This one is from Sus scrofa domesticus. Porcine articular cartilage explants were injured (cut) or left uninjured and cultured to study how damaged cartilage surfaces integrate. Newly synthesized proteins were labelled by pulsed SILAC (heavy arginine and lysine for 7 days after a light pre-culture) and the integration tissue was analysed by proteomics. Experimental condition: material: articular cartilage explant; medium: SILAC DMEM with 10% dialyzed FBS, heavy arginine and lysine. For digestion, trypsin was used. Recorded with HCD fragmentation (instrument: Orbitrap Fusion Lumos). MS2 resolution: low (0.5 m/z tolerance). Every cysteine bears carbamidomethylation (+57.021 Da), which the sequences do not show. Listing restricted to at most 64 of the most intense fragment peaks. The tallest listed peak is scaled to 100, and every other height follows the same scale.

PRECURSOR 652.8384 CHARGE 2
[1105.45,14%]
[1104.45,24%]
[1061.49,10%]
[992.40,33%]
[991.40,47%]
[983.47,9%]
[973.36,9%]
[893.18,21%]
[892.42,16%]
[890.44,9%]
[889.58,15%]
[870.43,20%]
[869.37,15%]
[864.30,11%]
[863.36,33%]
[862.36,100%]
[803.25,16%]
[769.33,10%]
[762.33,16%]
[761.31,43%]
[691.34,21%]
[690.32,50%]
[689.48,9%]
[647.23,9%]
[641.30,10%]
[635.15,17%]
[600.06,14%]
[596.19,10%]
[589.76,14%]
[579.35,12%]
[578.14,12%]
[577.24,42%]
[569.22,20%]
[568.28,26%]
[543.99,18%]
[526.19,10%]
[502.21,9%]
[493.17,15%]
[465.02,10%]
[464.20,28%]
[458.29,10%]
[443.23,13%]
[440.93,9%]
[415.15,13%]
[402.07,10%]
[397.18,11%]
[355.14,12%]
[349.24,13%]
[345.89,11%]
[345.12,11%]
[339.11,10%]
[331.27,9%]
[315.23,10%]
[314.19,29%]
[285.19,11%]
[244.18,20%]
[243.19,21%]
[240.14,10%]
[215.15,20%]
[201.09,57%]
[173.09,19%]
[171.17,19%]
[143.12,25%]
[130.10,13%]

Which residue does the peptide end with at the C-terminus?
Residue: arginine (R).

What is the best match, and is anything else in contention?
AELETALLDSSR (0.99)

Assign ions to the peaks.
349.24 y3, 464.20 y4, 577.24 y5, 690.32 y6, 761.31 y7, 862.36 y8, 991.40 y9, 1104.45 y10, 201.09 b2, 314.19 b3, 443.23 b4, 526.19 b5-H2O, 173.09 a2, 415.15 a4, 465.02 y4+i, 578.14 y5+i, 691.34 y6+i, 762.33 y7+i, 863.36 y8+i, 992.40 y9+i, 1105.45 y10+i